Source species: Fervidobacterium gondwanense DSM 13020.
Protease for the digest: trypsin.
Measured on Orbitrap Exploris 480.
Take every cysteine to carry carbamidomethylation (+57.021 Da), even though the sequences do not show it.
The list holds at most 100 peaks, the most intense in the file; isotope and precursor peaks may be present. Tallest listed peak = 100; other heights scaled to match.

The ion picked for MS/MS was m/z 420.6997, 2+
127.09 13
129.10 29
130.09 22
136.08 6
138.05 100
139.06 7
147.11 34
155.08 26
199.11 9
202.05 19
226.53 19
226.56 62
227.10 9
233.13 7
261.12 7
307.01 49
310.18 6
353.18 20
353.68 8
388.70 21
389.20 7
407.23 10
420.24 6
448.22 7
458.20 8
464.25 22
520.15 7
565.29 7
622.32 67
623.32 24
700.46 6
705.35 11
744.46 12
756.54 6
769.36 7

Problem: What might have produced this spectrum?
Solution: AM(ox)GTGPYK
Est. probability: 0.99

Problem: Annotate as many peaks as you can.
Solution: 129.10: y1-H2O | 130.09: y1-NH3 | 136.08: immonium Y | 147.11: y1 | 155.08: b2-CH4SO | 310.18: y2 | 388.70: precursor-CH4SO++ | 389.20: precursor-CH4SO++ isotope | 407.23: y3 | 464.25: y4 | 565.29: y5 | 622.32: y6 | 623.32: y6 isotope | 769.36: y7